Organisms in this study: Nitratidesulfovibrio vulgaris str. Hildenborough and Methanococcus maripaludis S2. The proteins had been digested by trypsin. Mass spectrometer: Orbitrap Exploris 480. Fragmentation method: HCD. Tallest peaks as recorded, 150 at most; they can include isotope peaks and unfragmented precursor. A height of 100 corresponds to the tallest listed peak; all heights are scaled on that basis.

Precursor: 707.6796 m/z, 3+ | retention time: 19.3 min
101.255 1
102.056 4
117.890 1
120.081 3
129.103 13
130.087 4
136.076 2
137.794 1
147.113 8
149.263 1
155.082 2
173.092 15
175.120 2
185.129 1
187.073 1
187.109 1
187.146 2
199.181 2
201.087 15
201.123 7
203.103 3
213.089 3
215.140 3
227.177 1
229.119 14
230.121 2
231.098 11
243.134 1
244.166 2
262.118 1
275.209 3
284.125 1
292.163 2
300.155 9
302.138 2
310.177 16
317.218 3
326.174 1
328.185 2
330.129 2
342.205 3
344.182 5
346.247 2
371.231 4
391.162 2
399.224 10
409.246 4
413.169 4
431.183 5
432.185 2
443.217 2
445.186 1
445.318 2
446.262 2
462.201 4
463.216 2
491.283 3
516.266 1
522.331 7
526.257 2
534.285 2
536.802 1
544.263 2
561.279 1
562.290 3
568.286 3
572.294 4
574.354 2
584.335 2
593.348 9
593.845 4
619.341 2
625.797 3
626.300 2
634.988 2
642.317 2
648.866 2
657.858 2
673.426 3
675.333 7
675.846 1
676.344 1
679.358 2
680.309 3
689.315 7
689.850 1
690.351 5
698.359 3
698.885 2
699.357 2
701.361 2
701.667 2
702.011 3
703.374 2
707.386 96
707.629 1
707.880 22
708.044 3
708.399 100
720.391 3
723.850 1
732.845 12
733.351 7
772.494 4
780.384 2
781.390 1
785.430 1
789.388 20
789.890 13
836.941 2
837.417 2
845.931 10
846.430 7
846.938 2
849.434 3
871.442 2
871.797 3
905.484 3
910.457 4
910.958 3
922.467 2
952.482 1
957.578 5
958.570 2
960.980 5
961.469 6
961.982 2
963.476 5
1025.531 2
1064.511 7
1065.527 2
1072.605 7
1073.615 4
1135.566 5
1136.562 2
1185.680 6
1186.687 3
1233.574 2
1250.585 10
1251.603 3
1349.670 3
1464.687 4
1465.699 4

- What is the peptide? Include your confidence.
  AETEIIDVDATNETQSEKK, probability 0.99

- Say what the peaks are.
  102.056 -> Imm-E, 129.103 -> y1-H2O, 130.087 -> y1-NH3, 147.113 -> y1, 173.092 -> a2, 187.073 -> DA internal, 199.181 -> II-CO internal, 201.087 -> b2, 201.123 -> ID-CO internal, 203.103 -> ET-CO internal, 213.089 -> ET-H2O internal, 215.140 -> EI-CO internal, 227.177 -> II internal, 229.119 -> ID internal, 230.121 -> ID internal iso1, 231.098 -> ET internal, 243.134 -> EI internal, 275.209 -> y2, 284.125 -> b3-H2O, 302.138 -> b3, 310.177 -> y5++, 326.174 -> TEI-H2O internal, 328.185 -> IDV internal, 330.129 -> DVD internal, 342.205 -> IID internal, 344.182 -> TEI internal, 413.169 -> b4-H2O, 431.183 -> b4, 432.185 -> b4 iso1, 443.217 -> IDVD internal, 491.283 -> y4, 516.266 -> a5, 526.257 -> b5-H2O, 544.263 -> b5, 568.286 -> y10++, 619.341 -> y5, 625.797 -> y11++, 626.300 -> y11++ iso1, 675.333 -> y12++, 701.667 -> p-H2O+++, 702.011 -> p-NH3+++, 703.374 -> y6-NH3, 720.391 -> y6, 723.850 -> y13-H2O++, 732.845 -> y13++, 733.351 -> y13++ iso1, 780.384 -> y14-H2O++, 789.388 -> y14++, 789.890 -> y14++ iso1, 837.417 -> y15-NH3++, 845.931 -> y15++, 846.430 -> y15++ iso1, 846.938 -> y15++ iso2, 849.434 -> y7, 871.442 -> b8, 910.457 -> y16++, 910.958 -> y16++ iso1, 960.980 -> y17++, 963.476 -> y8, 1064.511 -> y9, 1135.566 -> y10, 1136.562 -> y10 iso1, 1233.574 -> y11-NH3, 1250.585 -> y11, 1349.670 -> y12, 1464.687 -> y13, 1465.699 -> y13 iso1

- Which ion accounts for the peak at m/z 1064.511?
  The signal at m/z 1064.511 corresponds to y9, namely the last 9 residues (TNETQSEKK), charge 1+.

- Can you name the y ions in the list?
  y1, y2, y4, y5, y6, y7, y8, y9, y10, y11, y12, y13, y14, y15, y16 and y17.

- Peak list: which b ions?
  b2, b3, b4, b5 and b8.

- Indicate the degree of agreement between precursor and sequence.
  The error is +2.3 ppm, given a calculated m/z of 707.6780.